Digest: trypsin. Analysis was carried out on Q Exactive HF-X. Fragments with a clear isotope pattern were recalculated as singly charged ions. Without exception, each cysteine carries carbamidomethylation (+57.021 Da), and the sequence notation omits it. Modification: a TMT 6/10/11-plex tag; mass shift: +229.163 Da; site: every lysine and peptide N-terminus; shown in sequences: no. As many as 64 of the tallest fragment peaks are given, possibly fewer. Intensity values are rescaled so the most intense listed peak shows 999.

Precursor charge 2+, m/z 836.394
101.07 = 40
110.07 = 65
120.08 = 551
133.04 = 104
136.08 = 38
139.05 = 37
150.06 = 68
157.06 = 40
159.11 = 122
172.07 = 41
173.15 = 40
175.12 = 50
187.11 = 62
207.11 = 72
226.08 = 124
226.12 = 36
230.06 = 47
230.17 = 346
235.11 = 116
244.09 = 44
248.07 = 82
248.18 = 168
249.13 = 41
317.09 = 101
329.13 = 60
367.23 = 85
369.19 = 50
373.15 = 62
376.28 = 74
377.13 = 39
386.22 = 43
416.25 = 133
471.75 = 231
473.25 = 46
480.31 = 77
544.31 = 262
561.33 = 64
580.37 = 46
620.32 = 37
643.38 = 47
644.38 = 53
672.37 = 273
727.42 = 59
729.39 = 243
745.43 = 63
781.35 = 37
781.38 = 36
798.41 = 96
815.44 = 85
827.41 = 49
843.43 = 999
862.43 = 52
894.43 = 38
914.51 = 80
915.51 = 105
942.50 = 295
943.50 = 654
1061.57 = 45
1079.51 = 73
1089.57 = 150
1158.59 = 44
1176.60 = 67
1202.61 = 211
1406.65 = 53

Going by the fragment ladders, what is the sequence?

At charge 2+, a precursor m/z of 836.394 gives a neutral mass of 1670.773 Da.

b ions, from the N-terminus, starting at a proton (1.007):
b1 416.25: +415.24 = W with the terminal +229.16
b2 544.31: +128.06 = Q
b3 672.37: +128.06 = Q
b4 729.39: +57.02 = G
b5 843.43: +114.04 = N
b6 942.50: +99.07 = V
b7 1089.57: +147.07 = F
b8 1176.60: +87.03 = S
(MH+ - H2O) less the final b ion: 477.17 = an unassigned stretch

So far the sequence reads WQQGNVFS(477.17 Da), with masses in place of the unread parts.

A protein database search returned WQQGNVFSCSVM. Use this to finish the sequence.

The gap of 477.17 is C(cam)SVM, calculated 477.172.
The peptide's calculated mass is 1670.775 Da.

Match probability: 0.99
Fragment assignments: 101.07 immonium Q, 120.08 immonium F, 133.04 immonium C(cam), 150.06 y1, 159.11 internal SV-CO, 172.07 internal GN, 187.11 internal SV, 207.11 internal FS-CO, 230.06 internal SC-H2O, 230.17 intact tag, 235.11 internal FS, 248.07 internal SC, 249.13 y2, 416.25 b1, 544.31 b2, 644.38 a3, 672.37 b3, 729.39 b4, 815.44 a5, 843.43 b5, 914.51 a6, 942.50 b6, 1061.57 a7, 1089.57 b7, 1158.59 b8-H2O, 1176.60 b8